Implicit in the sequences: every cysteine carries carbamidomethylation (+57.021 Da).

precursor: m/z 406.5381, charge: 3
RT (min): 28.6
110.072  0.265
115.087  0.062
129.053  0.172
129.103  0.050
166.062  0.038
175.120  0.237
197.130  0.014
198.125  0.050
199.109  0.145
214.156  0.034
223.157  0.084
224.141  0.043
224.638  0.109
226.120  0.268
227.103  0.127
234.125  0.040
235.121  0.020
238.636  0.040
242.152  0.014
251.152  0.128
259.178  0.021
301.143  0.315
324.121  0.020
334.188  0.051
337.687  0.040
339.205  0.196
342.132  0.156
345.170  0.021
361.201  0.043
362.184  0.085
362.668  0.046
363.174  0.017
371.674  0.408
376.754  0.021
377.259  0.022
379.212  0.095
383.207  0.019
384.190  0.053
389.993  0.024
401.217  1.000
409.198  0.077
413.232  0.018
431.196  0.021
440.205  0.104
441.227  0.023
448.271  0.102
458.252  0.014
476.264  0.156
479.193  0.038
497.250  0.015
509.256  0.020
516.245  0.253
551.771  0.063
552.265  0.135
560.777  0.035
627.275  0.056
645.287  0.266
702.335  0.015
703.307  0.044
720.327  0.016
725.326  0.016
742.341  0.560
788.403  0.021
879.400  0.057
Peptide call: PQLHPEDPER (0.99)
Formula: C52H80N16O18
Calculated mass: 1216.5836 Da
Precursor mass error: +7.2 ppm
Explained intensity: 80%
Backbone bonds with an ion: 8 of 9
Taxon: Homo sapiens
Observed mass: 1216.592 Da
Annotated peaks:
401.217	y(3)+
742.341	y(6)+
371.674	y(6)++
226.120	b(2)+
645.287	y(5)+
110.072	Imm-H
516.245	y(4)+
175.120	y(1)+
339.205	b(3)+
476.264	b(4)+
342.132	int(PED)
199.109	int(PE-CO)
552.265	y(9)-NH3++
251.152	int(LH)
227.103	int(PE)
440.205	y(7)++
448.271	a(4)+
379.212	int(QLH)
223.157	int(LH-CO)
409.198	b(7)++
551.771	y(9)-H2O++
879.400	y(7)+
627.275	y(5)-H2O+
384.190	y(3)-NH3+
198.125	a(2)+
362.668	y(6)-H2O++
238.636	b(4)++
479.193	int(HPED)
560.777	y(9)++
214.156	int(QL-CO)
431.196	y(7)-H2O++
324.121	int(PED-H2O)
235.121	int(HP)
383.207	y(3)-H2O+
242.152	int(QL)
458.252	b(4)-H2O+

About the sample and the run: The material is from Homo sapiens. MS/MS fragmentation: HCD.